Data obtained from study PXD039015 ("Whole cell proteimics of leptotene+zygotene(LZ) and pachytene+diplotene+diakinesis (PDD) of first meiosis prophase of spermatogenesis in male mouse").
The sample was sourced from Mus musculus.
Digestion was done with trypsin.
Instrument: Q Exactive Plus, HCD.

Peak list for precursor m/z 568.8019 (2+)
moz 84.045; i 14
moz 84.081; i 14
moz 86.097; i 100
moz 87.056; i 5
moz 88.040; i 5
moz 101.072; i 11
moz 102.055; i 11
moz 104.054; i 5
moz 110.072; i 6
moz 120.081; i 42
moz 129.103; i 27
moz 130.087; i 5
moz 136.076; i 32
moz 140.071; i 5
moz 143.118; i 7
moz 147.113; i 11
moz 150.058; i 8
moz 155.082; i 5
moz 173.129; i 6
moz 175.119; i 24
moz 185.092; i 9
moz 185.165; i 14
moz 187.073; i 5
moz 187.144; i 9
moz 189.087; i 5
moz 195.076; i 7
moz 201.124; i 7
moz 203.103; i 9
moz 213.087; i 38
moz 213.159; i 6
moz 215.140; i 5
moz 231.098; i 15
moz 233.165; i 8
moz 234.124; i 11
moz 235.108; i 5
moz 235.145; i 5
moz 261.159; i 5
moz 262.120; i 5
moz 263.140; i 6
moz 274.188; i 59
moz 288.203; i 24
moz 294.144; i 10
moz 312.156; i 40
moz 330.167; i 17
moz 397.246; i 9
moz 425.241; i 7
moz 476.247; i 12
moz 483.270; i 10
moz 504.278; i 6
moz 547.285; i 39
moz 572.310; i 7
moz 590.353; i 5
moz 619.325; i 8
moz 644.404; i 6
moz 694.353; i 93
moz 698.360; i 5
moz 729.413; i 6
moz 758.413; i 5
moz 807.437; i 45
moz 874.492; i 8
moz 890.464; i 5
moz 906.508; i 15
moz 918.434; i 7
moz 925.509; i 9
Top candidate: ETVIFASDVR 0.99
Monoisotopic mass: 1135.5873 Da; Precursor error: +1.7 ppm; Explained intensity: 66%; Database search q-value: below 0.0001; Source protein: Meiosis-specific with OB domain-containing protein (Meiob, Q9D513); Position in protein: 226-235; Order taken from the database: S7-D8
What each peak is:
moz 84.045; i 14; id immonium E-H2O
moz 84.081; i 14; id ?
moz 86.097; i 100; id immonium L/I
moz 87.056; i 5; id ?
moz 88.040; i 5; id immonium D
moz 101.072; i 11; id ?
moz 102.055; i 11; id a1+
moz 104.054; i 5; id ?
moz 110.072; i 6; id ?
moz 120.081; i 42; id immonium F
moz 129.103; i 27; id ?
moz 130.087; i 5; id ?
moz 136.076; i 32; id ?
moz 140.071; i 5; id ?
moz 143.118; i 7; id ?
moz 147.113; i 11; id ?
moz 150.058; i 8; id ?
moz 155.082; i 5; id ?
moz 173.129; i 6; id internal TV-CO
moz 175.119; i 24; id y1+
moz 185.092; i 9; id ?
moz 185.165; i 14; id internal VI-CO
moz 187.073; i 5; id ?
moz 187.144; i 9; id ?
moz 189.087; i 5; id ?
moz 195.076; i 7; id ?
moz 201.124; i 7; id internal TV
moz 203.103; i 9; id a2+
moz 213.087; i 38; id b2-H2O+
moz 213.159; i 6; id internal VI
moz 215.140; i 5; id ?
moz 231.098; i 15; id b2+
moz 233.165; i 8; id internal IF-CO
moz 234.124; i 11; id ?
moz 235.108; i 5; id ?
moz 235.145; i 5; id ?
moz 261.159; i 5; id internal IF
moz 262.120; i 5; id ?
moz 263.140; i 6; id ?
moz 274.188; i 59; id y2+
moz 288.203; i 24; id ?
moz 294.144; i 10; id ?
moz 312.156; i 40; id b3-H2O+
moz 330.167; i 17; id b3+
moz 397.246; i 9; id ?
moz 425.241; i 7; id b4-H2O+
moz 476.247; i 12; id y4+
moz 483.270; i 10; id ?
moz 504.278; i 6; id y9++
moz 547.285; i 39; id y5+
moz 572.310; i 7; id b5-H2O+
moz 590.353; i 5; id ?
moz 619.325; i 8; id ?
moz 644.404; i 6; id ?
moz 694.353; i 93; id y6+
moz 698.360; i 5; id ?
moz 729.413; i 6; id ?
moz 758.413; i 5; id ?
moz 807.437; i 45; id y7+
moz 874.492; i 8; id ?
moz 890.464; i 5; id ?
moz 906.508; i 15; id y8+
moz 918.434; i 7; id ?
moz 925.509; i 9; id ?